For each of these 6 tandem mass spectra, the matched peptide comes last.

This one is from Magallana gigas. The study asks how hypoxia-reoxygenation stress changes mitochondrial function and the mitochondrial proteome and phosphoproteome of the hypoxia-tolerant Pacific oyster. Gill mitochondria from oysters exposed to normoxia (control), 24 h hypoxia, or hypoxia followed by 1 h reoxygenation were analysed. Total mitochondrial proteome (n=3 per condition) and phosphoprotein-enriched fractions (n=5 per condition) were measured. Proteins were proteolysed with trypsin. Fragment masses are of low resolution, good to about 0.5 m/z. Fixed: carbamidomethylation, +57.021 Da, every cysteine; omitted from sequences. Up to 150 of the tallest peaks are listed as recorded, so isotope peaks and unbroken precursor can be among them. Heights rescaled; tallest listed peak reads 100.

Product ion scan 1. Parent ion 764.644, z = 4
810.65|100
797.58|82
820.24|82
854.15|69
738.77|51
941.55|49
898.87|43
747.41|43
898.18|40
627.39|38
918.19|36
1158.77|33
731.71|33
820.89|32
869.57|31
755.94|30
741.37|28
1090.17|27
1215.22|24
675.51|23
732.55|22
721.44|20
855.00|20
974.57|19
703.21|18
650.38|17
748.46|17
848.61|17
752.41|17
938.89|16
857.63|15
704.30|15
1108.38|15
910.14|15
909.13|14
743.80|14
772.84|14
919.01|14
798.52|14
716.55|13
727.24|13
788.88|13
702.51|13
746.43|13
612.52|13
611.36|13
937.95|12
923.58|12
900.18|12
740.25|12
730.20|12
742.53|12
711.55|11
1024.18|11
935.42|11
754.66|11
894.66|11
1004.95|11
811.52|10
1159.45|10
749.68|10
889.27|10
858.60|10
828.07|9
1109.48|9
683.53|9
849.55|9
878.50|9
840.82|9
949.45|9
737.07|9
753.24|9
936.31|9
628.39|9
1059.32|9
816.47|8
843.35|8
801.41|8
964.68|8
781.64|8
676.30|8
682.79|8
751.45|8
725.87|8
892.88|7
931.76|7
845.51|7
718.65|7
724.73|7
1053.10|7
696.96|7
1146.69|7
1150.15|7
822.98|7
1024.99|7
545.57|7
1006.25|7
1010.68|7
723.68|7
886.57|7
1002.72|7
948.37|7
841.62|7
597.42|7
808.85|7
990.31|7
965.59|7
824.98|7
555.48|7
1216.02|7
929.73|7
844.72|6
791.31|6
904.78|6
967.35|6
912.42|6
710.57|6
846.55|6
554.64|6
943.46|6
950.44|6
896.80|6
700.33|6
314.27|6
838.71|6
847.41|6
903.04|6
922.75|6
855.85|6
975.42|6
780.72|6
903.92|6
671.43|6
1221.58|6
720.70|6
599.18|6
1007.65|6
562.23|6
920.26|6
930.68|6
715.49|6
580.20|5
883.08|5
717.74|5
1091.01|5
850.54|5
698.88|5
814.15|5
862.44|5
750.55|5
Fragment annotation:
m/z 611.36: b11^2
m/z 627.39: y5
m/z 628.39: y5+i
m/z 675.51: b12^2
m/z 740.25: y13^2 or y6
m/z 797.58: y14^2
m/z 810.65: b22^3
m/z 820.24: y22^3
m/z 854.15: y15^2
m/z 869.57: y23^3
m/z 898.18: y24^3
m/z 918.19: y16^2
m/z 941.55: y25^3
m/z 974.57: y17^2
m/z 1158.77: b21^2
m/z 1215.22: b22^2
m/z 1221.58: b11
Peptide call: SFESFPDKVAIQLNDTHPSMAIPELLR - firm

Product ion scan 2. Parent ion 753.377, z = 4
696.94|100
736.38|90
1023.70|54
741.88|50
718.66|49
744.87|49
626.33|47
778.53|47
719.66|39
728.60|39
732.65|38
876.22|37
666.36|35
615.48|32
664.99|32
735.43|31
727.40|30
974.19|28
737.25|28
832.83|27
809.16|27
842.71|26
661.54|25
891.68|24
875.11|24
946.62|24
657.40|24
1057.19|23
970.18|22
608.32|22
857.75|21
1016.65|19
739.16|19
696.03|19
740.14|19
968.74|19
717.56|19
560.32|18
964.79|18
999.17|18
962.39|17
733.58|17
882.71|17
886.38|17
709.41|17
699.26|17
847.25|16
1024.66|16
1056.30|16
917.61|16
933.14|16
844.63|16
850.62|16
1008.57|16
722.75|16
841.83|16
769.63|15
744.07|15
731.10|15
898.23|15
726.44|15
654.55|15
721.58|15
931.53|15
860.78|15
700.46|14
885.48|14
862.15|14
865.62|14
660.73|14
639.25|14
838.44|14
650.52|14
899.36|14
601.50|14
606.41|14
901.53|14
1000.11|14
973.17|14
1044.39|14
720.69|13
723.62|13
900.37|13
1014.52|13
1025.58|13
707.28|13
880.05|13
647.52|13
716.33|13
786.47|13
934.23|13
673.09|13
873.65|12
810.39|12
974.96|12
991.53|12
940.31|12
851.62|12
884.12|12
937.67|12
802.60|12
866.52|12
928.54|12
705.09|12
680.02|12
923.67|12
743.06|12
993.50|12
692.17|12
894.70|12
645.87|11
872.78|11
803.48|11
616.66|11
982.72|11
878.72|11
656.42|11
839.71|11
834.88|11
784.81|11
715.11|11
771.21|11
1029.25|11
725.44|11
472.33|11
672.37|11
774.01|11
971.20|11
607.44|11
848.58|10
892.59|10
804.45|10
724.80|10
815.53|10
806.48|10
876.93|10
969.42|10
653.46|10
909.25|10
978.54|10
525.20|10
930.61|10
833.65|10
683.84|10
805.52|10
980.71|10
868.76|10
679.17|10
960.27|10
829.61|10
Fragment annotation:
m/z 472.33: y4
m/z 615.48: b11^2
m/z 664.99: b12^2
m/z 728.60: y13^2
m/z 778.53: b14^2
m/z 962.39: y8
Peptide call: TDHQPVTEASYVNIPVIALCNTDSPLR - good

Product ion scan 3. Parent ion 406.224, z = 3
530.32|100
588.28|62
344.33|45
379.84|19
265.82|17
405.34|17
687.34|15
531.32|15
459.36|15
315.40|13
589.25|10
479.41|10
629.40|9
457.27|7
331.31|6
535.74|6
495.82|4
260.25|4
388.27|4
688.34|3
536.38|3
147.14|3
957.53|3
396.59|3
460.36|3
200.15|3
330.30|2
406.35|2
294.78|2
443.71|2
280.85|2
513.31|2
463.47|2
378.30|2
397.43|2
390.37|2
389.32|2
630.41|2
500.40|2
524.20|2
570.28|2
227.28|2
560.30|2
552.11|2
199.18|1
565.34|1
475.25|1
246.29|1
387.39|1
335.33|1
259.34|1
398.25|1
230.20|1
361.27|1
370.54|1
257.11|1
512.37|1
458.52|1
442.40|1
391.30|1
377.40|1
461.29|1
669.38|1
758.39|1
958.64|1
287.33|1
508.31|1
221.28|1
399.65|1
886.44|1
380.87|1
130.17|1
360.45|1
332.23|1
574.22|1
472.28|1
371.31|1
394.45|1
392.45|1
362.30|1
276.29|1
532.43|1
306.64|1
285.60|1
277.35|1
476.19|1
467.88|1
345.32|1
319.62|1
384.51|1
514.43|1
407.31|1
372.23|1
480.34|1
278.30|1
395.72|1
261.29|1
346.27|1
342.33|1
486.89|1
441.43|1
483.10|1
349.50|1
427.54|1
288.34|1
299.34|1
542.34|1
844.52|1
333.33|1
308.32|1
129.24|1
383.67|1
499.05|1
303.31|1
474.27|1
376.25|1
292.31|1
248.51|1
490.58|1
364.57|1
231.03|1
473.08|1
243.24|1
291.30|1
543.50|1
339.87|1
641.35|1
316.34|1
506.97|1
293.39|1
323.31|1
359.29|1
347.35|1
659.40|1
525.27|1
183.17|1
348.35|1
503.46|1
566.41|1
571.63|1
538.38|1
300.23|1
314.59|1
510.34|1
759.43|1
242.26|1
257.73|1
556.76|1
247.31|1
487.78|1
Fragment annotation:
m/z 147.14: y1
m/z 260.25: y2
m/z 265.82: y5^2
m/z 294.78: b5^2
m/z 315.40: y6^2
m/z 331.31: y3
m/z 344.33: b6^2
m/z 379.84: b7^2
m/z 443.71: b8^2
m/z 457.27: b4
m/z 459.36: y4
m/z 460.36: y4+i
m/z 479.41: b9^2
m/z 495.82: y9^2
m/z 513.31: y5-NH3
m/z 514.43: y5-NH3+i
m/z 530.32: y5
m/z 531.32: y5+i
m/z 535.74: b10^2
m/z 588.28: b5
m/z 589.25: b5+i
m/z 629.40: y6
m/z 630.41: y6+i
m/z 687.34: b6
m/z 688.34: b6+i
m/z 957.53: b9
m/z 958.64: b9+i
Peptide call: LIDDMVAQALK - firm

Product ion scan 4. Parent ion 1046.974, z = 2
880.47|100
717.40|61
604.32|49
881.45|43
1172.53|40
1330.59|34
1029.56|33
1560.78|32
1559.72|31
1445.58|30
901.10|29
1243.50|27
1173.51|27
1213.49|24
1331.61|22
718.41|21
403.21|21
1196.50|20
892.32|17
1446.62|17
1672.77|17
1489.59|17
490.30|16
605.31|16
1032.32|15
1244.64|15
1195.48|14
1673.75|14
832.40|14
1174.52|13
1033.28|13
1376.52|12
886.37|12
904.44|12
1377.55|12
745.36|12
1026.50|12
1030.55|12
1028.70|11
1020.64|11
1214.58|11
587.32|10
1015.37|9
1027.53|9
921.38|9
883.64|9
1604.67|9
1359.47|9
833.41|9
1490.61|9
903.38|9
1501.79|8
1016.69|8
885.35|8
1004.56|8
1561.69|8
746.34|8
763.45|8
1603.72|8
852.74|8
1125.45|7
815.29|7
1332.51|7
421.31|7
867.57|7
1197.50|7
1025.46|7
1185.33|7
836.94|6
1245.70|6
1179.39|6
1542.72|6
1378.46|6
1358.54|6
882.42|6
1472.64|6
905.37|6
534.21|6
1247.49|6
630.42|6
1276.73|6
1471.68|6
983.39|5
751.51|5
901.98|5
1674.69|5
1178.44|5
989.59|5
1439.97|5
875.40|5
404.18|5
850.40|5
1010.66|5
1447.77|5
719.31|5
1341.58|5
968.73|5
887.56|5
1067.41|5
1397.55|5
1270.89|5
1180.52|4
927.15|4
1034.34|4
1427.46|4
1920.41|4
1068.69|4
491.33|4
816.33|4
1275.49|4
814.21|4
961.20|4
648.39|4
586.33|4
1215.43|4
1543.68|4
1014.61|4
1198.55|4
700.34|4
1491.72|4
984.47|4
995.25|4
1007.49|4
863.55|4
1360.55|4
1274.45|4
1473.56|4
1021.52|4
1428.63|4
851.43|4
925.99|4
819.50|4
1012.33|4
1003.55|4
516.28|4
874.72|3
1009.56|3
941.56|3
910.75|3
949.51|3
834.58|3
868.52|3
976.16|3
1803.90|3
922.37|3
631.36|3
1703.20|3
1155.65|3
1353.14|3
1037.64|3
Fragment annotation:
m/z 403.21: y3
m/z 490.30: y4
m/z 491.33: y4+i
m/z 516.28: b4-H2O
m/z 534.21: b4
m/z 586.33: y5-H2O
m/z 604.32: y5
m/z 605.31: y5+i
m/z 648.39: b5
m/z 700.34: y6-NH3
m/z 717.40: y6
m/z 718.41: y6+i
m/z 745.36: b6-H2O
m/z 763.45: b6
m/z 832.40: b7-H2O
m/z 850.40: b7
m/z 851.43: b7+i
m/z 880.47: y7
m/z 881.45: y7+i
m/z 901.10: y15^2
m/z 903.38: b8-H2O
m/z 904.44: b8-NH3
m/z 905.37: b8-NH3+i
m/z 921.38: b8
m/z 922.37: b8+i
m/z 1025.46: y8-H2O
m/z 1026.50: y8-NH3
m/z 1027.53: y8-NH3+i
m/z 1032.32: b9-H2O
m/z 1033.28: b9-H2O+i
m/z 1172.53: y9
m/z 1173.51: y9+i
m/z 1195.48: b10-H2O
m/z 1196.50: b10-NH3
m/z 1197.50: b10-NH3+i
m/z 1213.49: b10
m/z 1214.58: b10+i
m/z 1243.50: y10
m/z 1244.64: y10+i
m/z 1330.59: y11
m/z 1331.61: y11+i
m/z 1358.54: b11-H2O
m/z 1359.47: b11-NH3
m/z 1360.55: b11-NH3+i
m/z 1376.52: b11
m/z 1377.55: b11+i
m/z 1445.58: y12
m/z 1446.62: y12+i
m/z 1471.68: b12-H2O
m/z 1472.64: b12-NH3
m/z 1473.56: b12-NH3+i
m/z 1489.59: b12
m/z 1490.61: b12+i
m/z 1542.72: y13-NH3
m/z 1543.68: y13-NH3+i
m/z 1559.72: y13
m/z 1560.78: y13+i
m/z 1603.72: b13
m/z 1604.67: b13+i
m/z 1672.77: y14
m/z 1673.75: y14+i
m/z 1803.90: b15
Peptide call: EYQLNDSAEYYLNSLDR - firm

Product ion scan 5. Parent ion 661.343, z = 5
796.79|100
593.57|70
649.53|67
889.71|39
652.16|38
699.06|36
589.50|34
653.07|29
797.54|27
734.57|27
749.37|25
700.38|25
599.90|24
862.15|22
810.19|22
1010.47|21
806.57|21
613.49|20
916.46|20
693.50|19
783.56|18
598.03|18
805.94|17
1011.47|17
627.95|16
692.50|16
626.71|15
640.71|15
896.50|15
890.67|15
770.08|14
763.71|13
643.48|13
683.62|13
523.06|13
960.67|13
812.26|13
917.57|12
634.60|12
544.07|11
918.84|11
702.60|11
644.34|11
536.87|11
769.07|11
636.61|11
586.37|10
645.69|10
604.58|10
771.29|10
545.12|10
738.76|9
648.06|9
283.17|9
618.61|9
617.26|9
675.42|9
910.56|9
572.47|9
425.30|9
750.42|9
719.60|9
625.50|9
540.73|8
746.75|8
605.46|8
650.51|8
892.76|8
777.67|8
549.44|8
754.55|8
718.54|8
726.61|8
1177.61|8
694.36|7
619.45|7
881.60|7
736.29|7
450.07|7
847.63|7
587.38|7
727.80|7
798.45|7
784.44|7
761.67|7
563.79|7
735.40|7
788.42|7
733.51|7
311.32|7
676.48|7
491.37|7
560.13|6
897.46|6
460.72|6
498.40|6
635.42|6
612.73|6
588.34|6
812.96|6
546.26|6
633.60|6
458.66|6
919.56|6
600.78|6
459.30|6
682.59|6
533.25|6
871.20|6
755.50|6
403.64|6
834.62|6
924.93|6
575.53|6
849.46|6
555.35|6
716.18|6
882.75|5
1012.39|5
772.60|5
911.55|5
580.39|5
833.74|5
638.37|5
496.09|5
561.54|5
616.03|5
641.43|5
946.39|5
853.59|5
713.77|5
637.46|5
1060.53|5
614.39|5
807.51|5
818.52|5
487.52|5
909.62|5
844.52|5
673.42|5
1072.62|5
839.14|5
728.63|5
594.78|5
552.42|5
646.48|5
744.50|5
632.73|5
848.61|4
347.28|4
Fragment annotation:
m/z 459.30: b4
m/z 593.57: y18^3
m/z 599.90: y11^2
m/z 613.49: b11^2
m/z 649.53: y12^2
m/z 675.42: b6
m/z 692.50: b13^2
m/z 699.06: y13^2
m/z 734.57: y14^2
m/z 788.42: b7
m/z 796.79: y25^3
m/z 812.26: b16^2
m/z 889.71: y18^2
m/z 916.46: b8
m/z 917.57: b8+i
m/z 918.84: b19^2
m/z 960.67: y20^2
Peptide call: KTDNSELQPLVSAAAPAAAAVVTQDDHGSPTIK - firm

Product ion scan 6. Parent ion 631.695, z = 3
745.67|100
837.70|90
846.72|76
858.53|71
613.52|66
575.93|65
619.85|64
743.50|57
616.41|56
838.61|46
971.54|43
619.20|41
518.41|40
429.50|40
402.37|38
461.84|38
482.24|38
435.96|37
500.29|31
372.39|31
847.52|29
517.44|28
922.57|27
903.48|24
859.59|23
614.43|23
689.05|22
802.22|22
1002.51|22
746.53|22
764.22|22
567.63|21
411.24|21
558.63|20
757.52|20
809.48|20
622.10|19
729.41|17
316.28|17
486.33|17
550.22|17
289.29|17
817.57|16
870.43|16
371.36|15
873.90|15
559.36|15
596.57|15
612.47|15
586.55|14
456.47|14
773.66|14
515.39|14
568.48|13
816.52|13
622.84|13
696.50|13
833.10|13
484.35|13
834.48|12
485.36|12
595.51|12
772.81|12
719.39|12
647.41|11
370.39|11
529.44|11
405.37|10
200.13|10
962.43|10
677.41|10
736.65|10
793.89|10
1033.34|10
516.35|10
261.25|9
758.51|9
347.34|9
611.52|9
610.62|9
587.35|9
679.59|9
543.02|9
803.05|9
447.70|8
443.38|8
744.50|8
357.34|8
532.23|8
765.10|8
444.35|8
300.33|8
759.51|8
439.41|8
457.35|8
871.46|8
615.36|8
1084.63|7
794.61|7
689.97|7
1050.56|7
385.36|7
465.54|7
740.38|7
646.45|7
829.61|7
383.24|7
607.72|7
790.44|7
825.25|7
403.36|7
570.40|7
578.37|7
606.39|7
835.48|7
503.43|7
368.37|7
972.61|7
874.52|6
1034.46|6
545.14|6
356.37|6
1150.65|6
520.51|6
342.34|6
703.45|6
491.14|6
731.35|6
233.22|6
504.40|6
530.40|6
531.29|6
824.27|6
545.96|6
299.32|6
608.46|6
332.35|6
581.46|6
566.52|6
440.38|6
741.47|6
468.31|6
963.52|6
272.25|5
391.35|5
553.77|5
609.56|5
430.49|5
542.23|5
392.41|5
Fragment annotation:
m/z 342.34: y3-NH3
m/z 357.34: b3
m/z 372.39: y7^2
m/z 405.37: b7^2
m/z 461.84: b8^2
m/z 486.33: y9^2
m/z 517.44: y5
m/z 518.41: b9^2
m/z 543.02: y10^2
m/z 575.93: b10^2
m/z 646.45: y6
m/z 689.05: b12^2
m/z 696.50: b6
m/z 743.50: y7
m/z 744.50: y7+i
m/z 809.48: b7
m/z 817.57: b15^2
m/z 833.10: y15^2
m/z 858.53: y8
m/z 859.59: y8+i
m/z 922.57: b8
m/z 971.54: y9
m/z 972.61: y9+i
m/z 1084.63: y10
m/z 1150.65: b10
Peptide call: DIKPQNLLLDPETGVLK - firm
From protein: Glycogen synthase kinase-3 beta (CGI_10018859, K1QVX4)
Taxon: Magallana gigas